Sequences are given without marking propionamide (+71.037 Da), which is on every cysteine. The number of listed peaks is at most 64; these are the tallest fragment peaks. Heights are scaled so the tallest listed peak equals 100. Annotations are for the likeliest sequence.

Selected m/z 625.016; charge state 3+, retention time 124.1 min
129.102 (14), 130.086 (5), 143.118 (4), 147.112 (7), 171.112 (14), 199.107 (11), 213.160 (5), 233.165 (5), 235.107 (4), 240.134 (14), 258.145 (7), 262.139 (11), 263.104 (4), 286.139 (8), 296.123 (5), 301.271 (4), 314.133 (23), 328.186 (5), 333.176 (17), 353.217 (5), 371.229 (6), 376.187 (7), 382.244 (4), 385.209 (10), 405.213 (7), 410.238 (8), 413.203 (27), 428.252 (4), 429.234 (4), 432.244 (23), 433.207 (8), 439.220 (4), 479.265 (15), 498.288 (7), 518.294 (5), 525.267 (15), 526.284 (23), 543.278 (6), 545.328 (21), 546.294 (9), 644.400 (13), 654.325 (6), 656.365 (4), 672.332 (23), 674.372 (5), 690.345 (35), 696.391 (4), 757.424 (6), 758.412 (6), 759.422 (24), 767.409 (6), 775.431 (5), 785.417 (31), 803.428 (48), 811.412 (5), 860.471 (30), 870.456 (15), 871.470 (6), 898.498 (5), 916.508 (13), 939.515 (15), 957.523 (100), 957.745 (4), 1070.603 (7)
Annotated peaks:
129.102,y(1)-H2O
130.086,y(1)-NH3
143.118,int. GI-CO
147.112,y(1)
171.112,int. GI
199.107,int. PT
213.160,int. VI
235.107,int. DF-CO
240.134,b(2)-H2O
258.145,b(2)
262.139,y(2)
263.104,int. DF
286.139,int. GID
296.123,int. PTD-H2O
314.133,int. PTD
328.186,int. DVI
333.176,y(3)
376.187,int. IDF
410.238,b(4)-H2O
413.203,int. PTDV
428.252,b(4)
429.234,int. TDVI
432.244,y(4)
433.207,int. GIDF
479.265,y(9)^2
525.267,b(5)-H2O
526.284,int. PTDVI
543.278,b(5)
545.328,y(5)
644.400,y(6)
672.332,b(6)-H2O
690.345,b(6)
759.422,y(7)
775.431,a(7)
785.417,b(7)-H2O
803.428,b(7)
860.471,y(8)
898.498,b(8)-H2O
916.508,b(8)
939.515,y(9)-H2O
957.523,y(9)
1070.603,y(10)
Sequences that fit:
1. EKGIDFILPTDVIVADK (0.98)
Chemical formula: C86H141N19O27
Calculated mass: 1872.0244 Da
Matched intensity: 84%
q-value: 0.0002
Source protein: Phosphoglycerate kinase (PANT1444_LOCUS16923, A0A7S0F4H3)
Order not fixed by the main ion series: E1-K2, G3-I4

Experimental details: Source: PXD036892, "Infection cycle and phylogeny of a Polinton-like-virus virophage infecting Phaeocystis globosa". Digest: trypsin. These are HCD spectra.